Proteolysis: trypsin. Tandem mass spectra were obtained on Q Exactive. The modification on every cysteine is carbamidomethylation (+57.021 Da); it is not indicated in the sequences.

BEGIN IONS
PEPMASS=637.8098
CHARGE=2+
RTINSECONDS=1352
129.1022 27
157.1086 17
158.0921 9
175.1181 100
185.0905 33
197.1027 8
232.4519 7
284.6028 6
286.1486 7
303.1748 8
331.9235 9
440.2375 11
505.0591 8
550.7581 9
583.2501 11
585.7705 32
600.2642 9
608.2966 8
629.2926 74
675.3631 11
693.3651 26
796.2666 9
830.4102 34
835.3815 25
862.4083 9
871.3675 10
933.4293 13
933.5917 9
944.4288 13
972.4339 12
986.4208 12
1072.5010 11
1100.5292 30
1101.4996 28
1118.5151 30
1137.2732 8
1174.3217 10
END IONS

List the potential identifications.
RGQAYVCHQR, probability 99%

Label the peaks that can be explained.
157.1086: y1-H2O
158.0921: y1-NH3
175.1181: y1
197.1027: b2-NH3
286.1486: y2-NH3
303.1748: y2
440.2375: y3
550.7581: b9^2
583.2501: y4-NH3
600.2642: y4
629.2926: precursor-NH3^2
675.3631: b6
835.3815: b7
862.4083: y6
933.4293: y7
972.4339: b8
1101.4996: y9-NH3
1118.5151: y9